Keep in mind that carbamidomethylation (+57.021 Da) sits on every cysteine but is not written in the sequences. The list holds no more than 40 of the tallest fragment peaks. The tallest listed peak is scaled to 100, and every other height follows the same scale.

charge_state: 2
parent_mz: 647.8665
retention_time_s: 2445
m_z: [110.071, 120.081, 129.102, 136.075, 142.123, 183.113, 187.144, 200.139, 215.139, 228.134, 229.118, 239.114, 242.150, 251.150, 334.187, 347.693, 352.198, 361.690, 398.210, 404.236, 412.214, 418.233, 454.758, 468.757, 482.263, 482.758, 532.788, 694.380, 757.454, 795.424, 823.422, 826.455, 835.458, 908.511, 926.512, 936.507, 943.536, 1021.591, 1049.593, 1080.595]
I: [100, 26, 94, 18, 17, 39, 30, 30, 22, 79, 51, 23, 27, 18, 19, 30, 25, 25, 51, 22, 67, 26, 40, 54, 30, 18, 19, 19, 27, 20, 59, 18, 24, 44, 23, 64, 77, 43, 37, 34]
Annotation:
110.071: imm. H
187.144: a2
215.139: b2
228.134: y2-H2O
229.118: y2-NH3
239.114: TH internal
242.150: LQ internal
334.187: b3-H2O
347.693: b5²⁺
352.198: b3
412.214: b6²⁺
468.757: b7²⁺
694.380: b5
757.454: y6
795.424: a6
823.422: b6
908.511: a7
926.512: y7-NH3
936.507: b7
943.536: y7
1021.591: a8
1049.593: b8
1080.595: y8
Top candidate: ITHWREILQV
ID confidence: 0.99
Calculated monoisotopic mass: 1293.7194 Da | Precursor error: -0.7 ppm | Precursor neutral mass: 1293.718 Da | Residues the ladder does not order: I1-T2, Q9-V10

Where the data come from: Sample details: run type: standard. The fragments were produced by HCD. The sample consists of synthetic peptides.